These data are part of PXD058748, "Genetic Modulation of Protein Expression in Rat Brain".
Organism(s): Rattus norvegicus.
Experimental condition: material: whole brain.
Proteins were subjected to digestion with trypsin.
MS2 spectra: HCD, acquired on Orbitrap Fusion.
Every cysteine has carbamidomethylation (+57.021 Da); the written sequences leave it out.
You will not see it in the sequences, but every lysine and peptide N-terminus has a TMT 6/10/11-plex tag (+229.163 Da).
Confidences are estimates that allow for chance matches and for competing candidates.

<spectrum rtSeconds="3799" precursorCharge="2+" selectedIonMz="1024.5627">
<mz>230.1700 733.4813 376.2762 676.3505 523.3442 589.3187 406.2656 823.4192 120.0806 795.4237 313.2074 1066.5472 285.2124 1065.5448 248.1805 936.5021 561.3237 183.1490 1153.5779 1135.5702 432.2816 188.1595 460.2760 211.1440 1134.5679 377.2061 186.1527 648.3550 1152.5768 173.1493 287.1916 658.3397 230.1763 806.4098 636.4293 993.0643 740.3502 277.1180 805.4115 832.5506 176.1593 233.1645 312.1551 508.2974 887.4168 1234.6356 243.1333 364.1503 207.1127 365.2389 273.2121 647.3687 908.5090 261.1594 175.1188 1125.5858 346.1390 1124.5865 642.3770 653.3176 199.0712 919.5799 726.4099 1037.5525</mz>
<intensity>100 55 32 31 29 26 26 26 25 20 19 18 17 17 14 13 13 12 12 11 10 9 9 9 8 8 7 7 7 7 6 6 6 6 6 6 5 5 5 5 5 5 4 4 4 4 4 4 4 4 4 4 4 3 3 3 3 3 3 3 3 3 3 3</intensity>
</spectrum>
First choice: M[Oxidation]FESFIESVPLFK - confident
Error: +0.1 ppm
Intensity explained: 58%
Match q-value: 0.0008
Protein: cAMP-dependent protein kinase type II-alpha regulatory subunit (Prkar2a, P12368)
Location: 248-260
Residues the ladder does not order: F2-E3, I6-E7
Peak labels: 376.28 y1, 523.34 y2, 636.43 y3, 733.48 y4, 832.55 y5, 919.58 y6, 377.21 b1, 653.32 b3, 740.35 b4, 887.42 b5, 460.28 b2-CH4SO, 589.32 b3-CH4SO, 676.35 b4-CH4SO, 823.42 b5-CH4SO, 936.50 b6-CH4SO, 1065.54 b7-CH4SO, 1152.58 b8-CH4SO, 346.14 int. FES-H2O, 364.15 int. FES, 120.08 F immonium, 230.17 intact tag, 1066.55 b7-CH4SO iso1